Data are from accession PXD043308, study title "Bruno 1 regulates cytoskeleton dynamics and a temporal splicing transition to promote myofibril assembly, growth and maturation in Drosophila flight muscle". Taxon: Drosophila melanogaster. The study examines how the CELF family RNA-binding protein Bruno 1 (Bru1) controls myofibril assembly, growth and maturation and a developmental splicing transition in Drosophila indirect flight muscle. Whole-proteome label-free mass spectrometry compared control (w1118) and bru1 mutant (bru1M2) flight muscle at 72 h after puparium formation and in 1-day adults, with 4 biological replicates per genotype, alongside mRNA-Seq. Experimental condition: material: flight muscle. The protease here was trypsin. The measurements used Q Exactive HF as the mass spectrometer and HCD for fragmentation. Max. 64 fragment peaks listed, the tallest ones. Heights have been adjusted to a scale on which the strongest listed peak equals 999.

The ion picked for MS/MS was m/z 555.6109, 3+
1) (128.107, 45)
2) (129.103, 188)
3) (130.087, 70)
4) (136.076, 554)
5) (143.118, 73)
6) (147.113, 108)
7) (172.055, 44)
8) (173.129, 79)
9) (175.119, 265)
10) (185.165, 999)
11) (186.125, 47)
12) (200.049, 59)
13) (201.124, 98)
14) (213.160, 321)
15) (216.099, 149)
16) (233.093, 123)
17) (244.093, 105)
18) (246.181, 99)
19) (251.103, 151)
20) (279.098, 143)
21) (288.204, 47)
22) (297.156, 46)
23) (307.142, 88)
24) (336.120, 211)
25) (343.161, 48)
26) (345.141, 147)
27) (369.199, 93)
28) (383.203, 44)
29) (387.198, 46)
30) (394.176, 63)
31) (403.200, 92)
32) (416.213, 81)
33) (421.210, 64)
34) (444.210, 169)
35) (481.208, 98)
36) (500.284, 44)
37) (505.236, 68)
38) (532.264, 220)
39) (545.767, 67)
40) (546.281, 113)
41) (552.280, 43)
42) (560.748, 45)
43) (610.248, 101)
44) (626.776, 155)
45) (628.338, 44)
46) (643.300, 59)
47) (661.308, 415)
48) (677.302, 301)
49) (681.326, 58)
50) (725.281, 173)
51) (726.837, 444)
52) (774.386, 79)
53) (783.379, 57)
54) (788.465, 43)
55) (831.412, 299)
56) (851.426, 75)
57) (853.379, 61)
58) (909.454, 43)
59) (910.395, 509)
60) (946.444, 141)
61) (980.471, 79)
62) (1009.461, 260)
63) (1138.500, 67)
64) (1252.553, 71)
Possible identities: {"VIVTNEVGKDESSC[+57.0215]K": 0.99}
Monoisotopic mass: 1663.8087 Da
Precursor error: +1.3 ppm
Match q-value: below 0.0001
Observed mass: 1663.811 Da
Order taken from the database: none
Marked peaks: 129.10 y1-H2O, 130.09 y1-NH3, 147.11 y1, 173.13 int(VT-CO), 185.17 a2, 186.13 int(GK), 201.12 int(VT), 213.16 b2, 216.10 int(TN), 244.09 int(NE), 307.14 y2, 343.16 int(NEV), 345.14 int(TNE), 394.18 y3, 444.21 int(VTNE), 481.21 y4, 505.24 y9^2, 560.75 y10-H2O^2, 610.25 y5, 626.78 y11^2, 677.30 y12^2, 725.28 y6, 726.84 y13^2, 783.38 y14^2, 853.38 y7, 910.40 y8, 1009.46 y9, 1138.50 y10, 1252.55 y11
Probably co-isolated: YDGIEYGHR (2+, m/z 555.26): 175.12 y1, 279.10 b2, 336.12 b3, 369.20 y3, 532.26 y4, 661.31 y5, 774.39 y6, 831.41 y7, 946.44 y8